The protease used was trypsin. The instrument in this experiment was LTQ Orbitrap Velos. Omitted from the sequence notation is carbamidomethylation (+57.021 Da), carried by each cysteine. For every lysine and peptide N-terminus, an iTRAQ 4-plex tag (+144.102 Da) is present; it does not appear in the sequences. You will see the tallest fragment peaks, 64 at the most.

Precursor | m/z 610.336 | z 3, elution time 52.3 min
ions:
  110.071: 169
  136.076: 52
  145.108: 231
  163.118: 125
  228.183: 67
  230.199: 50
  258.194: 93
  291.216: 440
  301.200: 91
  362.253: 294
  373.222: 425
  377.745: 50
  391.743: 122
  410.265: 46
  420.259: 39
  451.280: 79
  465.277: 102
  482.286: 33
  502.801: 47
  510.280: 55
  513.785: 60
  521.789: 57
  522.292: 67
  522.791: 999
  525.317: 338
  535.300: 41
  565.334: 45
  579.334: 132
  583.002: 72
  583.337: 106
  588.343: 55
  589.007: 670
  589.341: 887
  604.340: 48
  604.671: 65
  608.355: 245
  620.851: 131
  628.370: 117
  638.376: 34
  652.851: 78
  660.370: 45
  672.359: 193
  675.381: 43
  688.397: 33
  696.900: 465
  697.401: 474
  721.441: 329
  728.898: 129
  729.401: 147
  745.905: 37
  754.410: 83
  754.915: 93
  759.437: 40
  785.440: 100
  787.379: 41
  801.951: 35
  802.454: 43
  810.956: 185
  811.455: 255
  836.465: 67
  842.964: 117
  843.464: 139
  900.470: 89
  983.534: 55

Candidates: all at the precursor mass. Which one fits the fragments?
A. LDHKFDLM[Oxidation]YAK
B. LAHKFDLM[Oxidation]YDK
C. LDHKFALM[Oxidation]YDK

Answer: A, LDHKFDLM[Oxidation]YAK. Matched b and y ions per candidate: 16 for A, 2 for B and 9 for C.

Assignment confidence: 0.99
Explained peaks:
* 291.216 = y1 +K
* 362.253 = y2 +A
* 525.317 = y3 +Y
* 672.359 = y4 +M[Oxidation]
* 785.440 = y5 +L
* 900.470 = y6 +D
* 660.370 = y8++ +KF
* 728.898 = y9++ +H
* 258.194 = b1 +L
* 373.222 = b2 +D
* 510.280 = b3 +H
* 391.743 = b4++ +K
* 465.277 = b5++ +F
* 522.791 = b6++ +D
* 579.334 = b7++ +L
* 652.851 = b8++ +M[Oxidation]
* 608.355 = y4-CH4SO
* 721.441 = y5-CH4SO
* 836.465 = y6-CH4SO
* 983.534 = y7-CH4SO
* 628.370 = y8-CH4SO++
* 696.900 = y9-CH4SO++
* 513.785 = b6-H2O++
* 230.199 = a1
* 482.286 = a3
* 589.007 = precursor-CH4SO+++
* 604.340 = precursor-H2O+++
* 410.265 = int HK
* 535.300 = int KFD
* 110.071 = immonium H
* 136.076 = immonium Y
* 145.108 = whole tag
* 589.341 = precursor-CH4SO+++ M+1
* 604.671 = precursor-H2O+++ M+1
* 697.401 = y9-CH4SO++ M+1
* 729.401 = y9++ M+1